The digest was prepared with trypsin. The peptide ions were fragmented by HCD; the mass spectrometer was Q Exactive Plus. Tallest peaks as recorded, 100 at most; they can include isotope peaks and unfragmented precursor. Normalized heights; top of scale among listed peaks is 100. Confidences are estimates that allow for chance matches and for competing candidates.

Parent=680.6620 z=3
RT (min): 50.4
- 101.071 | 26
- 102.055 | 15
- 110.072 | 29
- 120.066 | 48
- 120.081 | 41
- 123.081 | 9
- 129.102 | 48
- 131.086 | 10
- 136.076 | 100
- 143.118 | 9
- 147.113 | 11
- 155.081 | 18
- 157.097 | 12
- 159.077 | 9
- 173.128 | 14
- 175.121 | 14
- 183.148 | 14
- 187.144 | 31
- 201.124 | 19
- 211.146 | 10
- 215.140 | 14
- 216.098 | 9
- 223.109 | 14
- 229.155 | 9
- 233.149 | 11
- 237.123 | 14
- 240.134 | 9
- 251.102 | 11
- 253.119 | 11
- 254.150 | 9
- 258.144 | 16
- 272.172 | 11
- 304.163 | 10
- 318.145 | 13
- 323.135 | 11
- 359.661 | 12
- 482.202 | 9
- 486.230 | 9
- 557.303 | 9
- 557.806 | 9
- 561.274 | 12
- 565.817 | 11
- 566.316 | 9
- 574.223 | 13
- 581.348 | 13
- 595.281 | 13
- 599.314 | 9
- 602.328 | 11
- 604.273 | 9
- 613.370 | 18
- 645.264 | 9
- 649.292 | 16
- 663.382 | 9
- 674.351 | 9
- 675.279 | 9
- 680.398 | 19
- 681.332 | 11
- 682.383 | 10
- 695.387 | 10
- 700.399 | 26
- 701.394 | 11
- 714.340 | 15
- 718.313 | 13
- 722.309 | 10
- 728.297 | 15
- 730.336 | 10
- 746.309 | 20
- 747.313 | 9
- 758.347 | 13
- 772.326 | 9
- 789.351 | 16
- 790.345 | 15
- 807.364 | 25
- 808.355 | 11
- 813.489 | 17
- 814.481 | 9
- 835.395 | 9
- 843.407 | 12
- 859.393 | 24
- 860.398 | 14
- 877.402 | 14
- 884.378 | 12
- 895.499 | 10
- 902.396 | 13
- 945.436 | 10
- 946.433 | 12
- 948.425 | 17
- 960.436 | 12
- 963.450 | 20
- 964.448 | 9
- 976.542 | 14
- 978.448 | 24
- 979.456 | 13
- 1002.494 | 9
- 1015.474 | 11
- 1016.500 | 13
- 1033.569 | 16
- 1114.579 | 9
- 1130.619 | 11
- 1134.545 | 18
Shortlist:
1. YSQGNVSAVGVTYDGHTALT (prob. 99%)
PTMs: none
Monoisotopic mass: 2038.9596 Da
Precursor error: +2.2 ppm
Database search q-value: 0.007
Precursor neutral mass: 2038.964 Da
Cleavage: one end was not made by the enzyme
Order not shown by the fragments: Y1-S2, Q3-V6, S7-A8, G15-A18
Marked peaks:
  120.066 y1
  233.149 y2
  599.314 y6
  714.340 y7
  877.402 y8
  978.448 y9
  1134.545 y11
  251.102 b2
  649.292 b6
  807.364 b8
  963.450 b10
  102.055 y1-H2O
  215.140 y2-H2O
  859.393 y8-H2O
  960.436 y9-H2O
  718.313 b7-H2O
  789.351 b8-H2O
  945.436 b10-H2O
  946.433 b10-NH3
  223.109 a2
  240.134 internal-VSA-H2O
  258.144 internal-VSA
  101.071 Imm-Q
  110.072 Imm-H
  136.076 Imm-Y
  860.398 y8-H2O isotope
  964.448 b10 isotope
  979.456 y9 isotope